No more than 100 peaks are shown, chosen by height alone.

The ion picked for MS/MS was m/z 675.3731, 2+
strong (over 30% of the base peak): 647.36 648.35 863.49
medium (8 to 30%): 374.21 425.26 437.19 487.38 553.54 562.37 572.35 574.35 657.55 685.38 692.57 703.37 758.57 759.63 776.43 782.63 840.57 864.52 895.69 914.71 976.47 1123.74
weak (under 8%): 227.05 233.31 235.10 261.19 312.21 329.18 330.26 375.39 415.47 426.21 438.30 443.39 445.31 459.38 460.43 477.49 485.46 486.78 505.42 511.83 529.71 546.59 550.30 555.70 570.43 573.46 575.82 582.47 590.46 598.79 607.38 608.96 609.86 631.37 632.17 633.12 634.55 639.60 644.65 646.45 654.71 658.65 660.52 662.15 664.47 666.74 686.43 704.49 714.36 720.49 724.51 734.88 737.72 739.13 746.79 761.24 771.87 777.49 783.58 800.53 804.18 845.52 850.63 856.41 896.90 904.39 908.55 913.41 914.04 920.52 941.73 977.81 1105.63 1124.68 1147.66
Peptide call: LLFISEPIPHPS
Certainty: confident, 99%
Alternative assignments: -
Mods: none
Calculated mass: 1348.7391 Da
Precursor mass error: -5.5 ppm
Explained intensity: 56%
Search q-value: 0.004
Protein: Protein DBF4 homolog A (DBF4, Q9UBU7)
Measured neutral mass: 1348.732 Da
Cleavage: one end was not made by the enzyme
Residues whose order the peaks leave open: P9-H10, P11-S12
Fragment assignments:
374.21,b3
375.39,b3 isotope
437.19,y4
438.30,y4 isotope
459.38,a4
487.38,b4
550.30,y5
562.37,y10++
574.35,b5
647.36,y6
648.35,y6 isotope
685.38,b6-H2O
686.43,b6-H2O isotope
703.37,b6
704.49,b6 isotope
776.43,y7
777.49,y7 isotope
800.53,b7
845.52,y8-H2O
863.49,y8
864.52,y8 isotope
976.47,y9
1105.63,y10-H2O
1123.74,y10
1124.68,y10 isotope
1147.66,b10

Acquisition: The sample originates from Homo sapiens. Cleaved with trypsin. Recorded with CID fragmentation (instrument: LTQ Orbitrap Velos). Fragments were measured at unit resolution, so match them within 0.5 m/z.